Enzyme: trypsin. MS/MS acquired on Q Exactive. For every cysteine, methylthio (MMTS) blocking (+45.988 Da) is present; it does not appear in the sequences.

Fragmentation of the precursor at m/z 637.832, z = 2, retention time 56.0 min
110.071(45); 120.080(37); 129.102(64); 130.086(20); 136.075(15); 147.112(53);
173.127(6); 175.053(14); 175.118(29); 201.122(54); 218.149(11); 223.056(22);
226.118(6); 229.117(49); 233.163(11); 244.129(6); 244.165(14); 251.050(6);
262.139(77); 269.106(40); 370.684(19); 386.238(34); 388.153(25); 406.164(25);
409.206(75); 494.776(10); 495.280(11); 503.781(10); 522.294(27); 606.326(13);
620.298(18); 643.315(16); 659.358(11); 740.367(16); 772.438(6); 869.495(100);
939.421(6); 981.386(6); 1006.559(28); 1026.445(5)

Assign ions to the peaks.
m/z 175.118: y1 +R
m/z 522.294: y4 +SLF
m/z 659.358: y5 +H
m/z 772.438: y6 +L
m/z 869.495: y7 +P
m/z 1006.559: y8 +H
m/z 503.781: y8(2+)
m/z 269.106: b2 +MH
m/z 406.164: b3 +H
m/z 494.776: y8-18(2+)
m/z 388.153: b3-18
m/z 110.071: Imm-H
m/z 120.080: Imm-F
m/z 495.280: y8-18(2+) isotope

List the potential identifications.
MHHPLHSLFR [secure, 99%]

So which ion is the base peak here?
m/z 869.495 represents y7, namely the last 7 residues (PLHSLFR), charge 1+.